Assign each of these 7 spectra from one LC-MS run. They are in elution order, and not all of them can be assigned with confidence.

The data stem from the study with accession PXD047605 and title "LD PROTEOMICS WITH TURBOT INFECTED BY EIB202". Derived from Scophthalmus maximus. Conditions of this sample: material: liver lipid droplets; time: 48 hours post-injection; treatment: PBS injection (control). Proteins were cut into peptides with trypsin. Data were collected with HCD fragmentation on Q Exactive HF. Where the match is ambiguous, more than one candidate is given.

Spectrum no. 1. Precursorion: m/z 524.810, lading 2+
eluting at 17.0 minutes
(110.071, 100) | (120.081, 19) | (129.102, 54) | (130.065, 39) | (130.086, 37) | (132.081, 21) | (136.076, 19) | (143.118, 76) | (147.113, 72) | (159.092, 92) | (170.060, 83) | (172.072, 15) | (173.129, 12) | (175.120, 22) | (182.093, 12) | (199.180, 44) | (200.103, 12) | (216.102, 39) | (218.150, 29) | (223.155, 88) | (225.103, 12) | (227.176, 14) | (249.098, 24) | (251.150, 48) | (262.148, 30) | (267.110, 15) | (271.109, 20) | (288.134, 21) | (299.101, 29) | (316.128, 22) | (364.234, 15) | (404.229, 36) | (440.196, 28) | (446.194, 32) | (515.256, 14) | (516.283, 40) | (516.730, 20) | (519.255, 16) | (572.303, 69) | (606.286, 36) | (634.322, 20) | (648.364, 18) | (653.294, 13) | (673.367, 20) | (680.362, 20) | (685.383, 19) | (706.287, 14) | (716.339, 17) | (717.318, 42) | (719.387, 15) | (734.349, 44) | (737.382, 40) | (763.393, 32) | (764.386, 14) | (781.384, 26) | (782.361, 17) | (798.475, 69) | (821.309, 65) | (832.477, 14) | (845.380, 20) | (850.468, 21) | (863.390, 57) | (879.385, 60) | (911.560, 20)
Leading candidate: HILIPAAGEK - confident, 99%
Formula: C48H81N13O13
Explained intensity: 28%
Termini: one end was not made by the enzyme
Peaks accounted for:
(110.071, 100) <immonium H> | (120.081, 19) <unassigned> | (129.102, 54) <y1-H2O> | (130.065, 39) <unassigned> | (130.086, 37) <y1-NH3> | (132.081, 21) <unassigned> | (136.076, 19) <unassigned> | (143.118, 76) <unassigned> | (147.113, 72) <y1> | (159.092, 92) <unassigned> | (170.060, 83) <unassigned> | (172.072, 15) <unassigned> | (173.129, 12) <unassigned> | (175.120, 22) <unassigned> | (182.093, 12) <unassigned> | (199.180, 44) <unassigned> | (200.103, 12) <AAG internal> | (216.102, 39) <unassigned> | (218.150, 29) <unassigned> | (223.155, 88) <a2> | (225.103, 12) <unassigned> | (227.176, 14) <unassigned> | (249.098, 24) <unassigned> | (251.150, 48) <b2> | (262.148, 30) <unassigned> | (267.110, 15) <unassigned> | (271.109, 20) <unassigned> | (288.134, 21) <unassigned> | (299.101, 29) <unassigned> | (316.128, 22) <unassigned> | (364.234, 15) <b3> | (404.229, 36) <unassigned> | (440.196, 28) <unassigned> | (446.194, 32) <unassigned> | (515.256, 14) <unassigned> | (516.283, 40) <unassigned> | (516.730, 20) <unassigned> | (519.255, 16) <unassigned> | (572.303, 69) <y6> | (606.286, 36) <unassigned> | (634.322, 20) <unassigned> | (648.364, 18) <unassigned> | (653.294, 13) <unassigned> | (673.367, 20) <unassigned> | (680.362, 20) <unassigned> | (685.383, 19) <y7> | (706.287, 14) <unassigned> | (716.339, 17) <unassigned> | (717.318, 42) <unassigned> | (719.387, 15) <unassigned> | (734.349, 44) <unassigned> | (737.382, 40) <unassigned> | (763.393, 32) <unassigned> | (764.386, 14) <unassigned> | (781.384, 26) <unassigned> | (782.361, 17) <unassigned> | (798.475, 69) <y8> | (821.309, 65) <unassigned> | (832.477, 14) <unassigned> | (845.380, 20) <unassigned> | (850.468, 21) <unassigned> | (863.390, 57) <unassigned> | (879.385, 60) <unassigned> | (911.560, 20) <y9>

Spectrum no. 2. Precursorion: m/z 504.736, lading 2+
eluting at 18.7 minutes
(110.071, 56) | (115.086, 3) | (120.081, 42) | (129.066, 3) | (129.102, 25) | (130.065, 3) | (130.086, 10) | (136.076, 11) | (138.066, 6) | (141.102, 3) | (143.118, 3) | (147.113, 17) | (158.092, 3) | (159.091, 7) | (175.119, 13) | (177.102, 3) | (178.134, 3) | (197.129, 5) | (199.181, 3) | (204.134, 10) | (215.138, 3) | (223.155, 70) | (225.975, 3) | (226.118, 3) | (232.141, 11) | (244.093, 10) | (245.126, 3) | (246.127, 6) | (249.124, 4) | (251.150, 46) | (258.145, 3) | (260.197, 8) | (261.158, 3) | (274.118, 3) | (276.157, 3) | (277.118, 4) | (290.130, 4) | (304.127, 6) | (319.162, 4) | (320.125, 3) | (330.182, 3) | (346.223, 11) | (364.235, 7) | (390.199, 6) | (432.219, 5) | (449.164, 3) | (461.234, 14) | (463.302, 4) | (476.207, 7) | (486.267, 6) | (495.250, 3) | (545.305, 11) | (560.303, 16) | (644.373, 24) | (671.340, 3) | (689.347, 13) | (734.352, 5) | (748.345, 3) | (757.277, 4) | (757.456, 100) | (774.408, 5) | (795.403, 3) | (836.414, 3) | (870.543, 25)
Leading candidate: N[Deamidated]GFEVAADGK - confident, 98%
Formula: C43H65N11O17
Explained intensity: 25%
Peaks accounted for:
(110.071, 56) <unassigned> | (115.086, 3) <unassigned> | (120.081, 42) <immonium F> | (129.066, 3) <unassigned> | (129.102, 25) <y1-H2O> | (130.065, 3) <unassigned> | (130.086, 10) <y1-NH3> | (136.076, 11) <unassigned> | (138.066, 6) <unassigned> | (141.102, 3) <unassigned> | (143.118, 3) <unassigned> | (147.113, 17) <y1> | (158.092, 3) <unassigned> | (159.091, 7) <unassigned> | (175.119, 13) <unassigned> | (177.102, 3) <unassigned> | (178.134, 3) <unassigned> | (197.129, 5) <unassigned> | (199.181, 3) <unassigned> | (204.134, 10) <y2> | (215.138, 3) <unassigned> | (223.155, 70) <unassigned> | (225.975, 3) <unassigned> | (226.118, 3) <unassigned> | (232.141, 11) <unassigned> | (244.093, 10) <ADG internal> | (245.126, 3) <unassigned> | (246.127, 6) <unassigned> | (249.124, 4) <unassigned> | (251.150, 46) <unassigned> | (258.145, 3) <unassigned> | (260.197, 8) <unassigned> | (261.158, 3) <unassigned> | (274.118, 3) <unassigned> | (276.157, 3) <unassigned> | (277.118, 4) <unassigned> | (290.130, 4) <unassigned> | (304.127, 6) <unassigned> | (319.162, 4) <y3> | (320.125, 3) <b3> | (330.182, 3) <unassigned> | (346.223, 11) <unassigned> | (364.235, 7) <unassigned> | (390.199, 6) <y4> | (432.219, 5) <unassigned> | (449.164, 3) <b4> | (461.234, 14) <y5> | (463.302, 4) <unassigned> | (476.207, 7) <unassigned> | (486.267, 6) <unassigned> | (495.250, 3) <unassigned> | (545.305, 11) <unassigned> | (560.303, 16) <y6> | (644.373, 24) <unassigned> | (671.340, 3) <y7-H2O> | (689.347, 13) <y7> | (734.352, 5) <unassigned> | (748.345, 3) <unassigned> | (757.277, 4) <unassigned> | (757.456, 100) <unassigned> | (774.408, 5) <unassigned> | (795.403, 3) <unassigned> | (836.414, 3) <y8> | (870.543, 25) <unassigned>

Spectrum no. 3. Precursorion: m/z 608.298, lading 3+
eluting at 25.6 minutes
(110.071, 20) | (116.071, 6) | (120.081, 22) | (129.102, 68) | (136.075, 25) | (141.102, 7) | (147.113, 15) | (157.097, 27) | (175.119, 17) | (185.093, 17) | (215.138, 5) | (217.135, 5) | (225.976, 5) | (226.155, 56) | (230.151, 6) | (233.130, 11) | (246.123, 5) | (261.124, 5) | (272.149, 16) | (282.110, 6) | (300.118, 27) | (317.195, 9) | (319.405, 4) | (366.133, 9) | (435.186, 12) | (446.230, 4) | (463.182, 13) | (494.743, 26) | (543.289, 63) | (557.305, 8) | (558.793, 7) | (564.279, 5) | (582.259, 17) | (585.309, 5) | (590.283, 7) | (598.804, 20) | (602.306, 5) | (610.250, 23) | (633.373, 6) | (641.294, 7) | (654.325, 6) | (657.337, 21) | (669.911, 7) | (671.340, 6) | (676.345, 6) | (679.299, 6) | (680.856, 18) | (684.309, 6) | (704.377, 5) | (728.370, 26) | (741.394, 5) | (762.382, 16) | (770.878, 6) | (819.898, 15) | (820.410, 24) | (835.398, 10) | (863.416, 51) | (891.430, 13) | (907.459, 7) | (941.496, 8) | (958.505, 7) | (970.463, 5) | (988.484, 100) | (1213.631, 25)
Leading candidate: PSDYFPKPYANPEAAR - confident, 99%
Formula: C84H119N21O25
Explained intensity: 72%
Peaks accounted for:
(110.071, 20) <unassigned> | (116.071, 6) <unassigned> | (120.081, 22) <immonium F> | (129.102, 68) <unassigned> | (136.075, 25) <immonium Y> | (141.102, 7) <unassigned> | (147.113, 15) <unassigned> | (157.097, 27) <a2> | (175.119, 17) <y1> | (185.093, 17) <b2> | (215.138, 5) <unassigned> | (217.135, 5) <unassigned> | (225.976, 5) <unassigned> | (226.155, 56) <PK internal> | (230.151, 6) <unassigned> | (233.130, 11) <PY-CO internal> | (246.123, 5) <unassigned> | (261.124, 5) <PY internal> | (272.149, 16) <y5++> | (282.110, 6) <b3-H2O> | (300.118, 27) <b3> | (317.195, 9) <y3> | (319.405, 4) <unassigned> | (366.133, 9) <unassigned> | (435.186, 12) <a4> | (446.230, 4) <y4> | (463.182, 13) <b4> | (494.743, 26) <y9++> | (543.289, 63) <y5> | (557.305, 8) <PKPYA internal> | (558.793, 7) <y10++> | (564.279, 5) <unassigned> | (582.259, 17) <a5> | (585.309, 5) <unassigned> | (590.283, 7) <unassigned> | (598.804, 20) <y11-NH3++> | (602.306, 5) <unassigned> | (610.250, 23) <b5> | (633.373, 6) <unassigned> | (641.294, 7) <unassigned> | (654.325, 6) <unassigned> | (657.337, 21) <y6> | (669.911, 7) <unassigned> | (671.340, 6) <unassigned> | (676.345, 6) <unassigned> | (679.299, 6) <unassigned> | (680.856, 18) <y12++> | (684.309, 6) <unassigned> | (704.377, 5) <unassigned> | (728.370, 26) <y7> | (741.394, 5) <unassigned> | (762.382, 16) <y13++> | (770.878, 6) <unassigned> | (819.898, 15) <y14++> | (820.410, 24) <unassigned> | (835.398, 10) <b7> | (863.416, 51) <y15++> | (891.430, 13) <y8> | (907.459, 7) <unassigned> | (941.496, 8) <unassigned> | (958.505, 7) <unassigned> | (970.463, 5) <y9-H2O> | (988.484, 100) <y9> | (1213.631, 25) <y11>

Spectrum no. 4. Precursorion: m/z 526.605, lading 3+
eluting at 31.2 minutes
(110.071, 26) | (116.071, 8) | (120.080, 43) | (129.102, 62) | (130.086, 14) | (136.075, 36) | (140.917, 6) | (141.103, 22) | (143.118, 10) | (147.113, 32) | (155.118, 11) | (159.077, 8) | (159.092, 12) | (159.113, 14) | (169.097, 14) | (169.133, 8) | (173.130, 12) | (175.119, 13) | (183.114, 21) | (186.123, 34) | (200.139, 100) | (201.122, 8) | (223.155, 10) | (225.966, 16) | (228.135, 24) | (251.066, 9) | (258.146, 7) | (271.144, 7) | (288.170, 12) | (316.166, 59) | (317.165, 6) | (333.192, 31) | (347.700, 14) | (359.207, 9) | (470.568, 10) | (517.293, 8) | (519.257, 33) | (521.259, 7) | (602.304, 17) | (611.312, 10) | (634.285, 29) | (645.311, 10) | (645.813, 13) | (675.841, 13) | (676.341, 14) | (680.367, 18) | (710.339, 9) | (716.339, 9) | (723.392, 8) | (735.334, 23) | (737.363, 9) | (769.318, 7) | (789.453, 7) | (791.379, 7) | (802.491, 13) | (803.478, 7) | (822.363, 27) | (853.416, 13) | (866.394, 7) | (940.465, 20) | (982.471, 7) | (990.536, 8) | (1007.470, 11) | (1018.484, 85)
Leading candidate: NLFK[Carbamidomethyl]PVSTDGEWK - probable, 90%
Formula: C72H108N18O22
Explained intensity: 53%
Peaks accounted for:
(110.071, 26) <unassigned> | (116.071, 8) <unassigned> | (120.080, 43) <immonium F> | (129.102, 62) <y1-H2O> | (130.086, 14) <y1-NH3> | (136.075, 36) <unassigned> | (140.917, 6) <unassigned> | (141.103, 22) <unassigned> | (143.118, 10) <unassigned> | (147.113, 32) <y1> | (155.118, 11) <unassigned> | (159.077, 8) <unassigned> | (159.092, 12) <immonium W> | (159.113, 14) <unassigned> | (169.097, 14) <unassigned> | (169.133, 8) <unassigned> | (173.130, 12) <unassigned> | (175.119, 13) <unassigned> | (183.114, 21) <unassigned> | (186.123, 34) <unassigned> | (200.139, 100) <a2> | (201.122, 8) <unassigned> | (223.155, 10) <unassigned> | (225.966, 16) <unassigned> | (228.135, 24) <b2> | (251.066, 9) <unassigned> | (258.146, 7) <unassigned> | (271.144, 7) <unassigned> | (288.170, 12) <unassigned> | (316.166, 59) <y2-NH3> | (317.165, 6) <unassigned> | (333.192, 31) <y2> | (347.700, 14) <unassigned> | (359.207, 9) <unassigned> | (470.568, 10) <unassigned> | (517.293, 8) <unassigned> | (519.257, 33) <y4> | (521.259, 7) <unassigned> | (602.304, 17) <y10++> | (611.312, 10) <unassigned> | (634.285, 29) <y5> | (645.311, 10) <unassigned> | (645.813, 13) <unassigned> | (675.841, 13) <y11++> | (676.341, 14) <y11++ isotope> | (680.367, 18) <unassigned> | (710.339, 9) <unassigned> | (716.339, 9) <unassigned> | (723.392, 8) <unassigned> | (735.334, 23) <y6> | (737.363, 9) <unassigned> | (769.318, 7) <unassigned> | (789.453, 7) <unassigned> | (791.379, 7) <unassigned> | (802.491, 13) <unassigned> | (803.478, 7) <unassigned> | (822.363, 27) <y7> | (853.416, 13) <unassigned> | (866.394, 7) <unassigned> | (940.465, 20) <unassigned> | (982.471, 7) <unassigned> | (990.536, 8) <unassigned> | (1007.470, 11) <unassigned> | (1018.484, 85) <y9>

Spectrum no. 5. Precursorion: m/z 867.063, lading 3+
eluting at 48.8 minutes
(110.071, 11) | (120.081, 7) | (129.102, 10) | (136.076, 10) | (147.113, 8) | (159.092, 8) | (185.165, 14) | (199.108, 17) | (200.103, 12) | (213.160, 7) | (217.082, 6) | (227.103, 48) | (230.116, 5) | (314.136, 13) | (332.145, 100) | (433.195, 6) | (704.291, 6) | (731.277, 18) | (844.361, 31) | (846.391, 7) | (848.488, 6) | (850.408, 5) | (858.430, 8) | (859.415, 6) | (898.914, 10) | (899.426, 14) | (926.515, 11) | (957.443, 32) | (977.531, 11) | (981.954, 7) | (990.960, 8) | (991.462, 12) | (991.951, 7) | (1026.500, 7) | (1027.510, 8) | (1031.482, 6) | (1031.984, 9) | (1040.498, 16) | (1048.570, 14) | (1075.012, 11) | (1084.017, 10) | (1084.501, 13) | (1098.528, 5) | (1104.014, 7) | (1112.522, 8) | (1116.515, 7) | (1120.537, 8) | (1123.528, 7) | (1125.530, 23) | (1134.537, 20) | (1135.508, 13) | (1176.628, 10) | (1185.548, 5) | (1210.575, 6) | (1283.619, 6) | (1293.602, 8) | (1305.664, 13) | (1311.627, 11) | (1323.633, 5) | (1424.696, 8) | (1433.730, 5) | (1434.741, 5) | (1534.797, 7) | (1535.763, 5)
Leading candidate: DYWEHILPASGRPNC[Carbamidomethyl]PSVSTPES - probable, 90%
Formula: C113H167N31O38S
Explained intensity: 56%
Termini: one end was not made by the enzyme
Peaks accounted for:
(110.071, 11) <immonium H> | (120.081, 7) <unassigned> | (129.102, 10) <unassigned> | (136.076, 10) <immonium Y> | (147.113, 8) <unassigned> | (159.092, 8) <immonium W> | (185.165, 14) <unassigned> | (199.108, 17) <TP internal> | (200.103, 12) <unassigned> | (213.160, 7) <unassigned> | (217.082, 6) <y2-H2O> | (227.103, 48) <PE internal> | (230.116, 5) <unassigned> | (314.136, 13) <y3-H2O> | (332.145, 100) <y3> | (433.195, 6) <y4> | (704.291, 6) <unassigned> | (731.277, 18) <b5> | (844.361, 31) <b6> | (846.391, 7) <unassigned> | (848.488, 6) <unassigned> | (850.408, 5) <unassigned> | (858.430, 8) <unassigned> | (859.415, 6) <unassigned> | (898.914, 10) <b15++> | (899.426, 14) <unassigned> | (926.515, 11) <unassigned> | (957.443, 32) <b7> | (977.531, 11) <unassigned> | (981.954, 7) <b17-H2O++> | (990.960, 8) <b17++> | (991.462, 12) <b17++ isotope> | (991.951, 7) <unassigned> | (1026.500, 7) <unassigned> | (1027.510, 8) <unassigned> | (1031.482, 6) <b18-H2O++> | (1031.984, 9) <b18-NH3++> | (1040.498, 16) <b18++> | (1048.570, 14) <unassigned> | (1075.012, 11) <b19-H2O++> | (1084.017, 10) <b19++> | (1084.501, 13) <unassigned> | (1098.528, 5) <unassigned> | (1104.014, 7) <unassigned> | (1112.522, 8) <unassigned> | (1116.515, 7) <unassigned> | (1120.537, 8) <unassigned> | (1123.528, 7) <unassigned> | (1125.530, 23) <b9> | (1134.537, 20) <b20++> | (1135.508, 13) <unassigned> | (1176.628, 10) <unassigned> | (1185.548, 5) <unassigned> | (1210.575, 6) <unassigned> | (1283.619, 6) <unassigned> | (1293.602, 8) <unassigned> | (1305.664, 13) <unassigned> | (1311.627, 11) <unassigned> | (1323.633, 5) <unassigned> | (1424.696, 8) <unassigned> | (1433.730, 5) <unassigned> | (1434.741, 5) <unassigned> | (1534.797, 7) <unassigned> | (1535.763, 5) <unassigned>

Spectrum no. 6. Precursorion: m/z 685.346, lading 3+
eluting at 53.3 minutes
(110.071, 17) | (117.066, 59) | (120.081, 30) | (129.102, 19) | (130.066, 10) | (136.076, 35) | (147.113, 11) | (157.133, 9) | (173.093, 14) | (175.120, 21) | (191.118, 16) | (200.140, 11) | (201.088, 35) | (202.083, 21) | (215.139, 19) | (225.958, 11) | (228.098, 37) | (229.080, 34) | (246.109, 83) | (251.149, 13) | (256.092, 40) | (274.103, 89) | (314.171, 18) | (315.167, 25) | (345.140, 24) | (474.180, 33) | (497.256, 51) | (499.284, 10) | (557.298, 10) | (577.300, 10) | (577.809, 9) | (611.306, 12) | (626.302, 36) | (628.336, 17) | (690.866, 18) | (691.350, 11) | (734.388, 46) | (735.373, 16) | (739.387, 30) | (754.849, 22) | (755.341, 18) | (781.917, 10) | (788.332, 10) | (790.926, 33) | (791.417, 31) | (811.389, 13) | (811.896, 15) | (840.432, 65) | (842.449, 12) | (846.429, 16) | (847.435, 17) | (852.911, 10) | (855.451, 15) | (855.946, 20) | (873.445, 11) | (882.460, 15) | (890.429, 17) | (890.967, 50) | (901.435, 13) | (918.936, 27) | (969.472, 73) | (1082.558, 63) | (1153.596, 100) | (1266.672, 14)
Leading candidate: [Carbamidomethyl]-SEAEISNIALETLEGHQR - likely, 70%
Peaks accounted for:
(110.071, 17) <immonium H> | (117.066, 59) <a1> | (120.081, 30) <unassigned> | (129.102, 19) <unassigned> | (130.066, 10) <unassigned> | (136.076, 35) <unassigned> | (147.113, 11) <unassigned> | (157.133, 9) <unassigned> | (173.093, 14) <EA-CO internal> | (175.120, 21) <y1> | (191.118, 16) <unassigned> | (200.140, 11) <unassigned> | (201.088, 35) <EA internal> | (202.083, 21) <SN internal> | (215.139, 19) <TL internal> | (225.958, 11) <unassigned> | (228.098, 37) <unassigned> | (229.080, 34) <unassigned> | (246.109, 83) <a2> | (251.149, 13) <unassigned> | (256.092, 40) <b2-H2O> | (274.103, 89) <b2> | (314.171, 18) <AEI internal> | (315.167, 25) <ISN internal> | (345.140, 24) <b3> | (474.180, 33) <b4> | (497.256, 51) <y4> | (499.284, 10) <unassigned> | (557.298, 10) <unassigned> | (577.300, 10) <y10++> | (577.809, 9) <unassigned> | (611.306, 12) <unassigned> | (626.302, 36) <y5> | (628.336, 17) <unassigned> | (690.866, 18) <y12++> | (691.350, 11) <unassigned> | (734.388, 46) <y13++> | (735.373, 16) <unassigned> | (739.387, 30) <y6> | (754.849, 22) <unassigned> | (755.341, 18) <unassigned> | (781.917, 10) <y14-H2O++> | (788.332, 10) <b7> | (790.926, 33) <y14++> | (791.417, 31) <unassigned> | (811.389, 13) <unassigned> | (811.896, 15) <unassigned> | (840.432, 65) <y7> | (842.449, 12) <unassigned> | (846.429, 16) <y15-H2O++> | (847.435, 17) <unassigned> | (852.911, 10) <unassigned> | (855.451, 15) <y15++> | (855.946, 20) <y15++ isotope> | (873.445, 11) <unassigned> | (882.460, 15) <y16-NH3++> | (890.429, 17) <unassigned> | (890.967, 50) <y16++> | (901.435, 13) <b8> | (918.936, 27) <unassigned> | (969.472, 73) <y8> | (1082.558, 63) <y9> | (1153.596, 100) <y10> | (1266.672, 14) <y11>

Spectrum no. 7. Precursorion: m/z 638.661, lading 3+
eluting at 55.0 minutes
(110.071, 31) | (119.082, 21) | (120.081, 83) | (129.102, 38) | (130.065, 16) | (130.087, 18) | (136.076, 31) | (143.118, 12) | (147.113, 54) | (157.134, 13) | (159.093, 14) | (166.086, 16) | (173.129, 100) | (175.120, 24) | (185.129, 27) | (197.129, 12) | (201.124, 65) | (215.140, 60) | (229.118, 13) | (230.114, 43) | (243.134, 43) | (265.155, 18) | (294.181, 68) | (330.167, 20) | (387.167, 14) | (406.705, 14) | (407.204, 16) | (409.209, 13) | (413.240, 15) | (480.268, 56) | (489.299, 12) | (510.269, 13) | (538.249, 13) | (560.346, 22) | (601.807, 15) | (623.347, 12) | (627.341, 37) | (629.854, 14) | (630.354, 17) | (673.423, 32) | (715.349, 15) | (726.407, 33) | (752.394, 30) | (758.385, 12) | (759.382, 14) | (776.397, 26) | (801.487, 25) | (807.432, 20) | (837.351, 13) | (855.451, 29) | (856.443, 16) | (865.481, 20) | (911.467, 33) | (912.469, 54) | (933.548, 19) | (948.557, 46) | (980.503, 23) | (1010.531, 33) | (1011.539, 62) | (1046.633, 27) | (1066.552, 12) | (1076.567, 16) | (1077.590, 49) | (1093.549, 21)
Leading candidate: KFD[Carbamidomethyl]LNTPWEVFPAHR - unlikely, 35%
Peaks accounted for:
(110.071, 31) <immonium H> | (119.082, 21) <unassigned> | (120.081, 83) <immonium F> | (129.102, 38) <unassigned> | (130.065, 16) <unassigned> | (130.087, 18) <unassigned> | (136.076, 31) <unassigned> | (143.118, 12) <unassigned> | (147.113, 54) <unassigned> | (157.134, 13) <unassigned> | (159.093, 14) <immonium W> | (166.086, 16) <unassigned> | (173.129, 100) <unassigned> | (175.120, 24) <y1> | (185.129, 27) <unassigned> | (197.129, 12) <unassigned> | (201.124, 65) <unassigned> | (215.140, 60) <unassigned> | (229.118, 13) <unassigned> | (230.114, 43) <unassigned> | (243.134, 43) <unassigned> | (265.155, 18) <unassigned> | (294.181, 68) <unassigned> | (330.167, 20) <unassigned> | (387.167, 14) <unassigned> | (406.705, 14) <unassigned> | (407.204, 16) <unassigned> | (409.209, 13) <unassigned> | (413.240, 15) <unassigned> | (480.268, 56) <y4> | (489.299, 12) <unassigned> | (510.269, 13) <unassigned> | (538.249, 13) <unassigned> | (560.346, 22) <unassigned> | (601.807, 15) <unassigned> | (623.347, 12) <unassigned> | (627.341, 37) <y5> | (629.854, 14) <unassigned> | (630.354, 17) <unassigned> | (673.423, 32) <unassigned> | (715.349, 15) <unassigned> | (726.407, 33) <y6> | (752.394, 30) <unassigned> | (758.385, 12) <b6-H2O> | (759.382, 14) <unassigned> | (776.397, 26) <b6> | (801.487, 25) <unassigned> | (807.432, 20) <unassigned> | (837.351, 13) <unassigned> | (855.451, 29) <y7> | (856.443, 16) <unassigned> | (865.481, 20) <unassigned> | (911.467, 33) <unassigned> | (912.469, 54) <unassigned> | (933.548, 19) <unassigned> | (948.557, 46) <unassigned> | (980.503, 23) <unassigned> | (1010.531, 33) <unassigned> | (1011.539, 62) <unassigned> | (1046.633, 27) <unassigned> | (1066.552, 12) <unassigned> | (1076.567, 16) <unassigned> | (1077.590, 49) <unassigned> | (1093.549, 21) <unassigned>